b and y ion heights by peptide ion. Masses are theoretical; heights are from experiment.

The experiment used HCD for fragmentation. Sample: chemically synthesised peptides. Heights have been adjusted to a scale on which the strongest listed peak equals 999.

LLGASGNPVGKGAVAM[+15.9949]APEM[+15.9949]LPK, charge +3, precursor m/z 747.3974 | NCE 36
147.113 138 y(1)
227.175 578 b(2)
244.166 999 y(2)
284.197 579 b(3)
355.234 53 b(4)
357.250 139 y(3)
365.694 90 y(6)(2+)
499.287 22 b(6)
504.285 160 y(4)
595.301 52 y(11)(2+)
611.351 17 b(14)(2+)
613.330 77 b(7)
633.328 54 y(5)
716.370 101 y(14)(2+)
730.380 605 y(6)
765.905 22 y(15)(2+)
801.417 296 y(7)
814.431 194 y(16)(2+)
943.479 102 y(19)(2+)
948.453 113 y(8)
1007.508 83 y(21)(2+)
1019.490 169 y(9)
1122.627 43 b(13)
1189.596 40 y(11)
1246.617 137 y(12)
1431.733 69 y(14)

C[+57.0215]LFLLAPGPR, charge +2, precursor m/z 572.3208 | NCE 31
274.122 497 b(2)
421.190 491 b(3)
426.246 351 y(4)
497.283 398 y(5)
534.274 76 b(4)
610.367 613 y(6)
723.451 568 y(7)
870.520 999 y(8)
983.604 25 y(9)

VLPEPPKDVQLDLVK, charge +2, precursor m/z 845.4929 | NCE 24
147.113 56 y(1)
213.160 64 b(2)
246.181 36 y(2)
310.213 16 b(3)
359.265 33 y(3)
439.255 43 b(4)
577.843 14 y(10)(2+)
626.369 683 y(11)(2+)
666.364 71 b(12)(2+)
722.906 29 b(13)(2+)
739.417 999 y(13)(2+)
772.440 15 b(14)(2+)
795.959 67 y(14)(2+)
876.483 13 b(8)
929.530 14 y(8)
1154.678 33 y(10)
1251.731 154 y(11)
1331.721 51 b(12)
1444.805 20 b(13)
1477.826 60 y(13)

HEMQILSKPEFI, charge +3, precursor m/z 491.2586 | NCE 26
132.102 554 y(1)
279.170 200 y(2)
505.266 506 y(4)
526.208 999 b(4)
597.303 218 b(10)(2+)
639.292 937 b(5)
670.837 154 b(11)(2+)
720.393 716 y(6)
752.376 277 b(6)
833.477 650 y(7)

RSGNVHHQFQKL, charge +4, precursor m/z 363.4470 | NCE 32
132.102 138 y(1)
244.140 169 b(2)
260.197 253 y(2)
263.469 46 b(7)(3+)
301.162 891 b(3)
306.155 33 b(8)(3+)
326.170 87 b(6)(2+)
355.178 51 b(9)(3+)
394.699 309 b(7)(2+)
400.724 42 y(6)(2+)
403.216 142 y(10)(3+)
415.205 999 b(4)
458.728 430 b(8)(2+)
469.254 132 y(7)(2+)
514.273 277 b(5)
532.263 148 b(9)(2+)
535.324 41 y(4)
596.292 31 b(10)(2+)
651.332 922 b(6)
663.382 33 y(5)
788.391 84 b(7)
800.441 45 y(6)

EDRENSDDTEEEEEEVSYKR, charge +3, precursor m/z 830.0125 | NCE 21
175.119 290 y(1)
303.214 161 y(2)
326.692 126 y(5)(2+)
466.277 133 y(3)
520.256 138 y(8)(2+)
553.309 258 y(4)
584.778 126 y(9)(2+)
649.299 185 y(10)(2+)
652.378 388 y(5)
660.745 126 b(11)(2+)
725.266 275 b(12)(2+)
764.344 514 y(12)(2+)
781.420 230 y(6)
789.787 245 b(13)(2+)
821.858 999 y(13)(2+)
846.322 239 b(7)
854.309 106 b(14)(2+)
910.463 205 y(7)
918.830 215 b(15)(2+)
961.349 258 b(8)
1011.880 142 b(17)(2+)
1039.505 235 y(8)
1168.548 160 y(9)
1191.440 198 b(10)
1297.591 139 y(10)

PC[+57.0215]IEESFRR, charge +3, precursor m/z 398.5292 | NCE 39
175.119 999 y(1)
258.091 209 b(2)
283.164 135 y(4)(2+)
347.685 186 y(5)(2+)
412.206 172 y(6)(2+)
468.749 278 y(7)(2+)
478.288 45 y(3)
548.764 417 y(8)(2+)
565.320 79 y(4)
823.406 157 y(6)

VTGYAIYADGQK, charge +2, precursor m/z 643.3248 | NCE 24
147.113 55 y(1)
201.123 768 b(2)
258.145 81 b(3)
275.171 16 y(2)
332.193 157 y(3)
397.706 9 y(7)(2+)
421.208 204 b(4)
433.224 12 y(8)(2+)
447.220 162 y(4)
492.245 270 b(5)
514.756 42 y(9)(2+)
518.257 269 y(5)
543.267 78 y(10)(2+)
593.791 238 y(11)(2+)
605.329 235 b(6)
681.320 999 y(6)
768.393 48 b(7)
794.404 697 y(7)
839.430 21 b(8)
865.441 907 y(8)
954.457 19 b(9)
1011.478 3 b(10)
1028.505 147 y(9)
1085.526 998 y(10)
1139.537 15 b(11)
1186.574 176 y(11)

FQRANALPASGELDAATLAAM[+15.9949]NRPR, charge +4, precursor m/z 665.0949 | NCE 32
175.119 26 y(1)
272.172 74 y(2)
276.134 18 b(2)
309.161 70 b(5)(2+)
344.680 181 b(6)(2+)
345.179 52 y(5)(2+)
401.222 54 b(7)(2+)
416.216 9 y(7)(2+)
432.235 42 b(3)
449.748 49 b(8)(2+)
472.758 18 y(8)(2+)
485.267 9 b(9)(2+)
503.272 23 b(4)
523.282 27 y(9)(2+)
558.801 45 y(10)(2+)
594.319 269 y(11)(2+)
617.315 92 b(5)
619.648 336 y(18)(3+)
651.833 169 y(12)(2+)
688.353 820 b(6)
689.351 293 y(5)
708.375 178 y(13)(2+)
760.388 14 y(6)
771.389 14 b(15)(2+)
772.896 82 y(14)(2+)
801.437 999 b(7)
831.425 15 y(7)
837.435 18 y(24)(3+)
844.923 521 y(16)(2+)
880.441 317 y(17)(2+)
928.968 953 y(18)(2+)
969.526 32 b(9)
1187.631 12 y(11)